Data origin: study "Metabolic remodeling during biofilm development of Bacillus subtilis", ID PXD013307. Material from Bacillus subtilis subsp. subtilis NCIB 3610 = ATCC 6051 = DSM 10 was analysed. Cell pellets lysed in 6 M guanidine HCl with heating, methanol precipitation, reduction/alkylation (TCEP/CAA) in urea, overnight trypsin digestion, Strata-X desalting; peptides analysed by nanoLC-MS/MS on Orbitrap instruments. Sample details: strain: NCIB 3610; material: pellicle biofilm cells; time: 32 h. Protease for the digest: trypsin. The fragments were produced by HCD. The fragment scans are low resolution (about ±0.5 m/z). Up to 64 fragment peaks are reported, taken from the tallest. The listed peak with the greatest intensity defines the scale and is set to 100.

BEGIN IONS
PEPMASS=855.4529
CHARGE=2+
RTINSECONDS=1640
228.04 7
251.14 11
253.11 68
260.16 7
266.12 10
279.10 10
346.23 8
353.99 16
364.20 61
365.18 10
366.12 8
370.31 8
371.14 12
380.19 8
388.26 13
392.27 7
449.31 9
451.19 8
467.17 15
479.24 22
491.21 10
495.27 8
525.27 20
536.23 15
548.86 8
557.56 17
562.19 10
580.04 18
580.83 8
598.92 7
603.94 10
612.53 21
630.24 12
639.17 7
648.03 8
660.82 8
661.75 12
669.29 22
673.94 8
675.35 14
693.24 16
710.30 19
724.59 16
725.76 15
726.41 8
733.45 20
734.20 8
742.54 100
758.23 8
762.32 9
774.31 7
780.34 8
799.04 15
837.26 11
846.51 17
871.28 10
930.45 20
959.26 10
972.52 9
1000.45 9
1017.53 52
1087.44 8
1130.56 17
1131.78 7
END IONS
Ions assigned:
y2 260.16
b3-H2O 346.23
b3 364.20
b3+i 365.18
y3-H2O 370.31
y3 388.26
a4 451.19
b4 479.24
y4 525.27
b5-H2O 562.19
y12²⁺ 673.94
b6-H2O 675.35
b6 or y6-NH3 693.24
y6 710.30
y13²⁺ 742.54
b7-H2O 762.32
b7 780.34
y14²⁺ 799.04
precursor-H2O²⁺ 846.51
y8 930.45
a9 972.52
b9 1000.45
y9 1017.53
y10 1130.56
Peptide: IIHDTLSGYANHQIK [firm, 99%]
Modifications: none | Matched intensity: 49% | Backbone bonds with an ion: 11 of 14 | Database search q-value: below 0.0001 | Species: Bacillus subtilis | Precursor neutral mass: 1708.891 Da | Order not fixed by the main ion series: G8-Y9, A10-N11, I14-K15